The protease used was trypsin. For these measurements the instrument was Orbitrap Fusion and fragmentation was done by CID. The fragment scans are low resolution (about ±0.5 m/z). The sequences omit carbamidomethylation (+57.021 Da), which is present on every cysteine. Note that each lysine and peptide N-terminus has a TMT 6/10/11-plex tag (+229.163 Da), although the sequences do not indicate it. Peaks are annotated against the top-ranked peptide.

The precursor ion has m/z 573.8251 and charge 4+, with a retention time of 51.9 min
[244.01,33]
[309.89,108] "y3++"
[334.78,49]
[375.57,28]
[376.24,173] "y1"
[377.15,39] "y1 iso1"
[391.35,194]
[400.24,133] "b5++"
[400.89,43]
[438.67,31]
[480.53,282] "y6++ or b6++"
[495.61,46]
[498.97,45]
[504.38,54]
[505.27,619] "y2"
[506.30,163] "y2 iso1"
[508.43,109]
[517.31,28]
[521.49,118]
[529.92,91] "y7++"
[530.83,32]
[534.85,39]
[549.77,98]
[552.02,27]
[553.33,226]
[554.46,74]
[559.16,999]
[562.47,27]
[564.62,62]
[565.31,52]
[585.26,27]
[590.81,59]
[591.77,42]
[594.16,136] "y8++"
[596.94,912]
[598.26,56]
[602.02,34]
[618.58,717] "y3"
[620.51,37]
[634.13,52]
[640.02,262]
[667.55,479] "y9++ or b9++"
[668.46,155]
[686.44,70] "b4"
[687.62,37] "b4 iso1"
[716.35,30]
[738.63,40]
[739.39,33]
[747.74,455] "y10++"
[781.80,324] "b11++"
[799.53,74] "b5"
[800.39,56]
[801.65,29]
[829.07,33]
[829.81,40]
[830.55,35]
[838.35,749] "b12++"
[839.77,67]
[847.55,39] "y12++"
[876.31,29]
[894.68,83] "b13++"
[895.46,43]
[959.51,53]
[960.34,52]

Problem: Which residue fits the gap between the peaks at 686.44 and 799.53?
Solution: Between the peaks lies a gap of 113.09, matching leucine or isoleucine (L/I), for which the residue mass is 113.08.

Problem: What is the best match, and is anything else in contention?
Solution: QIQSLCFQVNNLLEK
Confidence in the match: 0.99
Next best: none in contention

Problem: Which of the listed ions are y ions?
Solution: y1, y2, y3, y7, y8, y10 and y12.

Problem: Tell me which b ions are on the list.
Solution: b4, b5, b11, b12 and b13.

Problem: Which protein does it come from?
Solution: COP9 signalosome complex subunit 4 (COPS4, Q9BT78), residues 373 to 387.